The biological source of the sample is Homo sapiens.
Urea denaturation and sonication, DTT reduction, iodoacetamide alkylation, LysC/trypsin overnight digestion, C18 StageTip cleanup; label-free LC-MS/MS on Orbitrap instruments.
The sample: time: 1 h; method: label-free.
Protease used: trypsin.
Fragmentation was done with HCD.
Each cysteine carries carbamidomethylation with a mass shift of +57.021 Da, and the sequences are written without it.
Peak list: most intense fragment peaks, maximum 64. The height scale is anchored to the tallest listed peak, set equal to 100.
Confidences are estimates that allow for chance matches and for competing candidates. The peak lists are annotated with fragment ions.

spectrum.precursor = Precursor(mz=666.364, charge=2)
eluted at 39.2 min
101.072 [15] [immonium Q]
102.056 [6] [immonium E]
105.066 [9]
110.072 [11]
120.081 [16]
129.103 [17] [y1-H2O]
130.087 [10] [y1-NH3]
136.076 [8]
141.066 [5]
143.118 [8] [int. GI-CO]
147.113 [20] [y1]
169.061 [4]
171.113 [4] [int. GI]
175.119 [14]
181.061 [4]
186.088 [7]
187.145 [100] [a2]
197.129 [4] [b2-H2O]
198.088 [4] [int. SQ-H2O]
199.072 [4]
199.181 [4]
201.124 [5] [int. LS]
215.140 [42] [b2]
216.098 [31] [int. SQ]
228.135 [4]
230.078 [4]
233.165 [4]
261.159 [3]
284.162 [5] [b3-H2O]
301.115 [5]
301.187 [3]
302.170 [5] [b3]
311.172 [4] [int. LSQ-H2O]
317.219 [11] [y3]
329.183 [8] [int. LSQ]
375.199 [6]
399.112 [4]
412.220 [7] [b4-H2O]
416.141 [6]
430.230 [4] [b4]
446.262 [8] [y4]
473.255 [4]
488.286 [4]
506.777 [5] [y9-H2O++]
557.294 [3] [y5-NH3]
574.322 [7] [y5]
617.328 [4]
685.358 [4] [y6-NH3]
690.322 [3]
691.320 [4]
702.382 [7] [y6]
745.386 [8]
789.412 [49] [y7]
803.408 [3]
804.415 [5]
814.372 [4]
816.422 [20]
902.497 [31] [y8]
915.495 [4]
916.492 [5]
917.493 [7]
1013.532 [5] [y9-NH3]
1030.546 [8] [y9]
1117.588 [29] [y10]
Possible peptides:
1. TLSQLSQQEGIK (confidence 0.99)
PTMs: none
Monoisotopic mass: 1330.7092 Da
Matched intensity: 70%
Bond coverage: 9 of 11
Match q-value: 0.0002
Species: Homo sapiens
Precursor neutral mass: 1330.713 Da
Order taken from the database: T1-L2, G10-I11
Likely also present: GEGGILINSQGER [z=2] - y1 = 175.119 | b4 = 301.115 | y6 = 690.322 | y7 = 803.408 | y8 = 916.492